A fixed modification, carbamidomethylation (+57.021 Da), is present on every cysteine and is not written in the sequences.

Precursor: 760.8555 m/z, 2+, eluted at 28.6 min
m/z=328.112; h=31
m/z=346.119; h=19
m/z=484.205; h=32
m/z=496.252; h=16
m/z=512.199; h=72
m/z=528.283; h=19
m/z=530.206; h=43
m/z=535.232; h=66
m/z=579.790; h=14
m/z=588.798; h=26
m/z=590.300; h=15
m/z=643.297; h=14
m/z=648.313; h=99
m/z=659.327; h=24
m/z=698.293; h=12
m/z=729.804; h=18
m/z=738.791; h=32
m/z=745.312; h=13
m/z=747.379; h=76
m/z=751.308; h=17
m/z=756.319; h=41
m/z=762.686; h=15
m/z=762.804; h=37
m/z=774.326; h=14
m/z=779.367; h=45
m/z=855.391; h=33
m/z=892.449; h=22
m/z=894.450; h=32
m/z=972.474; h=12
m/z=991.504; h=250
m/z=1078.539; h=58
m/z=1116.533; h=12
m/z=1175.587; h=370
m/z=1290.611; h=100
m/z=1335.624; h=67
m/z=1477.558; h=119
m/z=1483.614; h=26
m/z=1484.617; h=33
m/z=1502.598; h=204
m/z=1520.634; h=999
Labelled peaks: 535.232 (y(5)); 648.313 (y(6) +L); 747.379 (y(7) +V); 894.450 (y(8) +F); 991.504 (y(9) +P); 496.252 (y(9)^2); 1078.539 (y(10) +S); 1175.587 (y(11) +P); 1290.611 (y(12) +D); 346.119 (b(3) +ETD); 530.206 (b(5) +PS); 774.326 (b(7) +PF); 579.790 (y(11)-NH3^2); 328.112 (b(3)-H2O); 512.199 (b(5)-H2O); 756.319 (b(7)-H2O); 855.391 (b(8)-H2O)
Assignment: ETDPSPFVLSDEGK
Probability: 0.99
Modifications: none | Formula: C66H101N15O26 | Monoisotopic mass: 1519.7042 Da | Precursor error: -5.1 ppm | Matched intensity: 42% | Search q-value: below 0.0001 | Source protein: Ketoreductase (KR) domain-containing protein (PDIGIT_LOCUS8459, A0A9W4UFA4) | Residues: 304-317 | Species: Periconia digitata | Neutral mass: 1519.696 Da | Residues the ladder does not order: E1-T2, S10-K14

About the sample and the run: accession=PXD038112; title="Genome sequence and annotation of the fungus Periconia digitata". Sample origin: Periconia digitata. Recorded for this sample: strain: Y3 (CNCM I-4278); material: mycelium. The peptides come from proteins digested with trypsin. MS instrument: timsTOF Pro.